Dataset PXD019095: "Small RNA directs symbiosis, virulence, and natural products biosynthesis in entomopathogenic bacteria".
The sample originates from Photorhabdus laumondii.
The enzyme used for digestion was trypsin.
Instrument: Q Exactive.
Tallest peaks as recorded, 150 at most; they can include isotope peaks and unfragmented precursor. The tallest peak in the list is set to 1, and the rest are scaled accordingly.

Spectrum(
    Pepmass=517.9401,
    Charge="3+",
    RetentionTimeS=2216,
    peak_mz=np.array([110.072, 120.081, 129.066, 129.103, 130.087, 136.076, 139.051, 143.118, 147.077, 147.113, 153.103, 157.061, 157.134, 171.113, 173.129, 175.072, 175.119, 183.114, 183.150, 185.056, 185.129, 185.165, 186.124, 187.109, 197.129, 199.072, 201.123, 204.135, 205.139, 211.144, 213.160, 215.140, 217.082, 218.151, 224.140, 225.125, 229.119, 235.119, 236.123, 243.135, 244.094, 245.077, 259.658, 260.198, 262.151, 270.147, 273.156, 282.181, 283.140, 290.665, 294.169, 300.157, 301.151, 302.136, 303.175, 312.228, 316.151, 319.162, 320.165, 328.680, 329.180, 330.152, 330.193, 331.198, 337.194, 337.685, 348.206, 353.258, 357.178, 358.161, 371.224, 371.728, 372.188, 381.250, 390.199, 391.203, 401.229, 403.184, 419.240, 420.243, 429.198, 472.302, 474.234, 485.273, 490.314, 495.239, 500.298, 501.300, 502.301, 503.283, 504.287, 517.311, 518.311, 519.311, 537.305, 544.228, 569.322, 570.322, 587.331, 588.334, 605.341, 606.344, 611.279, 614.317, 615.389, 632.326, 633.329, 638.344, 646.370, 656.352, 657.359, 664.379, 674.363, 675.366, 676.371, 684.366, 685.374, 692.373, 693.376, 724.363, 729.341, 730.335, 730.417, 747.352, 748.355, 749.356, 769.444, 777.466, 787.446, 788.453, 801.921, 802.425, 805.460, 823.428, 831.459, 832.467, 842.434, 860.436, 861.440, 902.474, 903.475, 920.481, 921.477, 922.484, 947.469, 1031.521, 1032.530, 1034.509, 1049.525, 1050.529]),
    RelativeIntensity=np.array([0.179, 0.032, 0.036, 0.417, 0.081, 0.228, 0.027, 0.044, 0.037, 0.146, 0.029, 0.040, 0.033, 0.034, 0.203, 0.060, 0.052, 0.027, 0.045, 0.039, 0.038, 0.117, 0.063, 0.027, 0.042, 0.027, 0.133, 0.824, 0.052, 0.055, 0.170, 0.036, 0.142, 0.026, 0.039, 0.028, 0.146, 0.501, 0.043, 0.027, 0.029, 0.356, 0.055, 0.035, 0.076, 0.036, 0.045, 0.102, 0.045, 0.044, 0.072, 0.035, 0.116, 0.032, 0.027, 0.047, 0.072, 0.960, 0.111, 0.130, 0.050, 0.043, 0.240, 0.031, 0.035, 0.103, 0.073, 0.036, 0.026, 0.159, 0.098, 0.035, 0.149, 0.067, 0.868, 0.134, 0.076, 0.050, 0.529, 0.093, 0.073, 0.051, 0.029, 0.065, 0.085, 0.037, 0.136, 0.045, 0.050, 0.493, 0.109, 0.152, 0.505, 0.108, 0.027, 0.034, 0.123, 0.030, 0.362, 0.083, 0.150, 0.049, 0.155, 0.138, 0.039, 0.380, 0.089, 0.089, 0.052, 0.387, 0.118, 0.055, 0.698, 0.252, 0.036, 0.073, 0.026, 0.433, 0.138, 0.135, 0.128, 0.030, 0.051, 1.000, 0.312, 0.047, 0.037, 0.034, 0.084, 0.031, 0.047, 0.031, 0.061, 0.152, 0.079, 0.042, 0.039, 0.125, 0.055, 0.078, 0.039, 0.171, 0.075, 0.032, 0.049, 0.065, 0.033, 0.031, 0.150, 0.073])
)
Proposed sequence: HPLAVSSLDELAN[Deamidated]GK
Confidence in the match: very high
Also possible: none close
Calculated monoisotopic mass: 1550.7940 Da
Error: +2.9 ppm
Cleavages seen: 13 of 14
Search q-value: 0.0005
Precursor neutral mass: 1550.798 Da
Order taken from the database: H1-P2
Annotation: 110.072 imm. H; 129.103 y1-H2O; 130.087 y1-NH3; 143.118 internal AV-CO; 147.077 internal SS-CO; 147.113 y1; 157.061 internal SS-H2O; 157.134 internal LA-CO; 171.113 internal AV; 173.129 internal SL-CO; 175.072 internal SS; 183.114 internal SL-H2O; 183.150 internal PL-CO; 185.129 internal LA; 186.124 y2-H2O; 187.109 y2-NH3; 201.123 internal SL; 204.135 y2; 205.139 y2 M+1; 211.144 internal PL; 215.140 internal EL-CO; 217.082 internal DE-CO; 225.125 internal EL-H2O; 229.119 internal LD; 235.119 b2; 236.123 b2 M+1; 243.135 internal EL; 244.094 internal AN[Deamidated]G; 245.077 internal DE; 259.658 b5^2+; 282.181 internal PLA; 294.169 b6-H2O^2+; 300.157 internal LAN[Deamidated]; 301.151 y3-H2O; 302.136 y3-NH3; 303.175 b6^2+; 316.151 internal SLD; 319.162 y3; 320.165 y3 M+1; 330.193 b3-H2O; 331.198 b3-H2O M+1; 337.685 b7-H2O^2+; 348.206 b3; 357.178 internal LAN[Deamidated]G; 358.161 internal LDE; 371.224 internal LAVS; 372.188 y4-H2O; 381.250 internal PLAV; 390.199 y4; 391.203 y4 M+1; 401.229 b4-H2O; 403.184 internal SSLD; 419.240 b4; 420.243 b4 M+1; 429.198 internal DELA; 474.234 y9^2+; 500.298 b5-H2O; 501.300 b5-H2O M+1; 503.283 y5; 504.287 y5 M+1; 587.331 b6-H2O; 588.334 b6-H2O M+1; 605.341 b6; 606.344 b6 M+1; 614.317 y6-H2O; 632.326 y6; 633.329 y6 M+1; 664.379 a7; 674.363 b7-H2O; 675.366 b7-H2O M+1; 676.371 b7-H2O M+2; 692.373 b7; 693.376 b7 M+1; 729.341 y7-H2O; 730.335 y7-H2O M+1; 747.352 y7; 748.355 y7 M+1; 749.356 y7 M+2; 777.466 a8; 787.446 b8-H2O; 788.453 b8-H2O M+1; 805.460 b8; 842.434 y8-H2O; 860.436 y8; 861.440 y8 M+1; 902.474 b9-H2O; 903.475 b9-H2O M+1; 920.481 b9; 921.477 b9 M+1; 922.484 b9 M+2; 947.469 y9; 1031.521 b10-H2O; 1032.530 b10-H2O M+1; 1034.509 y10; 1049.525 b10; 1050.529 b10 M+1